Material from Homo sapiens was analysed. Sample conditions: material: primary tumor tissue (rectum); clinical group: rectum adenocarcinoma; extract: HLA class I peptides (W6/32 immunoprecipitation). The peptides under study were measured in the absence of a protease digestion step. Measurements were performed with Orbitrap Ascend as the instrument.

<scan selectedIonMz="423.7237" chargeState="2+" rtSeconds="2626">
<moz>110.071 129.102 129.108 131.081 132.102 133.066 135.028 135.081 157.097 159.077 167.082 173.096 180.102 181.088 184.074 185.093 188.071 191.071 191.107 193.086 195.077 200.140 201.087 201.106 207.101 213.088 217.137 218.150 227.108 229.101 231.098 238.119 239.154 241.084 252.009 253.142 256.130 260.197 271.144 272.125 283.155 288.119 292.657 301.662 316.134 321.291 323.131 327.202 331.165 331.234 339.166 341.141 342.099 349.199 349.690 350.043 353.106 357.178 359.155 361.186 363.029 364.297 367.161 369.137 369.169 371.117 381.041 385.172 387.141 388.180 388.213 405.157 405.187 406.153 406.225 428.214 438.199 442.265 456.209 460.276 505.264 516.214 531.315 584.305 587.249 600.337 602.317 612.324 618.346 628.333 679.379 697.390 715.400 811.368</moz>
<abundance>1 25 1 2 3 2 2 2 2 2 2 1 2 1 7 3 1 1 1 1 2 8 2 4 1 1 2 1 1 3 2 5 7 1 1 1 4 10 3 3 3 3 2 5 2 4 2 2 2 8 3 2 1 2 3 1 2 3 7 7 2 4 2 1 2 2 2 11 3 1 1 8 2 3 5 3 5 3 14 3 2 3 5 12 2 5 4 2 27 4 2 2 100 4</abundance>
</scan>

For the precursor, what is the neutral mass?
845.433 Da; that is (m/z − 1.00728) times 2.

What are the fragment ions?
131.081 [int. SA-CO], 132.102 [y1], 157.097 [int. PS-CO], 159.077 [int. SA], 167.082 [int. PS-H2O], 185.093 [int. PS], 200.140 [int. AK], 201.087 [int. AE], 201.106 [a2], 229.101 [b2], 238.119 [int. PSA-H2O], 256.130 [int. PSA], 260.197 [y2], 272.125 [int. AEA], 288.119 [int. SAE], 316.134 [b3], 331.234 [y3], 349.199 [y7-H2O^2], 349.690 [y7-NH3^2], 359.155 [int. SAEA], 385.172 [int. PSAE], 442.265 [y4-H2O], 456.209 [int. PSAEA], 460.276 [y4], 516.214 [b5], 531.315 [y5], 584.305 [int. PSAEAK], 587.249 [b6], 600.337 [y6-H2O], 618.346 [y6], 697.390 [y7-H2O], 715.400 [y7]

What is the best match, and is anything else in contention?
MPSAEAKL
Match probability: 0.99
Competing matches: -

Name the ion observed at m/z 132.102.
m/z 132.102 = y1; the last residue (L), charge 1+.

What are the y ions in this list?
y1, y2, y3, y4, y5, y6 and y7.

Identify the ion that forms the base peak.
The peak at m/z 715.400 is assigned to y7, which represents the last 7 residues (PSAEAKL), charge 1+.